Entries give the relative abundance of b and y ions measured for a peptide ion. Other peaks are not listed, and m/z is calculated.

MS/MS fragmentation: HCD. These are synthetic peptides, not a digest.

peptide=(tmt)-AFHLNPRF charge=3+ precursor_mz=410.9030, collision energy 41
<166.086, 50> [y1], <293.171, 50> [b3²⁺], <301.207, 1000> [b1]
<322.187, 40> [y2], <419.240, 250> [y3], <448.276, 860> [b2]
<533.283, 150> [y4], <585.335, 120> [b3], <646.367, 150> [y5]
<783.426, 30> [y6]

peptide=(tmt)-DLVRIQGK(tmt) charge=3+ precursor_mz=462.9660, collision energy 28
<281.182, 60> [y3²⁺], <345.197, 548> [b1], <357.229, 452> [b4²⁺]
<376.276, 322> [y1], <415.774, 71> [y5²⁺], <433.297, 1000> [y2]
<458.281, 869> [b2], <465.308, 155> [y6²⁺], <477.800, 71> [b6²⁺]
<521.850, 929> [y7²⁺], <557.350, 476> [b3], <561.356, 619> [y3]
<674.440, 417> [y4]

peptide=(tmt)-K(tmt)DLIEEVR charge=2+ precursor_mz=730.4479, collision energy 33
<175.119, 470> [y1], <274.187, 1000> [y2], <403.230, 200> [y3]
<464.815, 60> [b4²⁺], <529.337, 130> [b5²⁺], <532.273, 40> [y4]
<587.428, 100> [b1], <593.858, 310> [b6²⁺], <643.392, 180> [b7²⁺]
<645.357, 30> [y5], <702.455, 490> [b2], <758.441, 450> [y6]
<815.539, 90> [b3], <873.468, 80> [y7], <928.623, 90> [b4]
<1057.666, 160> [b5], <1186.708, 410> [b6]

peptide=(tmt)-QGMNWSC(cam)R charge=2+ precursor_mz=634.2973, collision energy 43
<175.119, 780> [y1], <335.150, 160> [y2], <358.229, 450> [b1]
<415.250, 410> [b2], <422.182, 170> [y3], <546.291, 370> [b3]
<608.261, 130> [y4], <660.334, 1000> [b4], <722.304, 90> [y5]
<846.413, 130> [b5], <853.344, 30> [y6], <910.366, 250> [y7]
<933.445, 80> [b6]

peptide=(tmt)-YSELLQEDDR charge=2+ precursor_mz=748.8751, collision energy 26
<175.119, 450> [y1], <290.146, 1000> [y2], <393.234, 140> [b1]
<405.173, 90> [y3], <480.266, 20> [b2], <534.215, 20> [y4]
<609.308, 120> [b3], <662.274, 20> [y5], <722.392, 110> [b4]
<775.358, 30> [y6], <835.476, 180> [b5], <888.442, 80> [y7]
<963.535, 110> [b6], <1017.485, 20> [y8], <1092.578, 110> [b7]
<1104.517, 140> [y9], <1207.604, 820> [b8], <1322.631, 370> [b9]

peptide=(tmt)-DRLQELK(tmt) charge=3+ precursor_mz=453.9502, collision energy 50
<251.153, 390> [b2²⁺], <307.695, 34> [b3²⁺], <345.197, 780> [b1]
<371.724, 119> [b4²⁺], <376.276, 1000> [y1], <436.245, 85> [b5²⁺]
<489.360, 390> [y2], <501.298, 85> [b2], <614.382, 373> [b3]
<618.402, 119> [y3], <742.441, 51> [b4], <746.461, 51> [y4]
<859.545, 51> [y5], <871.484, 51> [b5]

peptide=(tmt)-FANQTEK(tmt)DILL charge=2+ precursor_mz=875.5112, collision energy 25
<377.239, 110> [b1], <448.276, 120> [b2], <562.319, 60> [b3]
<639.366, 130> [b7²⁺], <690.377, 60> [b4], <696.880, 1000> [b8²⁺]
<753.422, 740> [b9²⁺], <791.425, 30> [b5], <809.964, 1000> [b10²⁺]
<830.555, 80> [y5], <920.468, 70> [b6], <959.597, 30> [y6]
<1060.645, 40> [y7], <1188.704, 30> [y8], <1302.747, 60> [y9]
<1373.784, 50> [y10]

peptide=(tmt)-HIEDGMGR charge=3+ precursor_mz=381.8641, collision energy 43
<175.119, 220> [y1], <184.118, 140> [b1²⁺], <232.140, 160> [y2]
<363.181, 50> [y3], <367.229, 1000> [b1], <420.202, 450> [y4]
<480.313, 60> [b2], <535.229, 100> [y5], <664.272, 50> [y6]
<724.383, 10> [b4]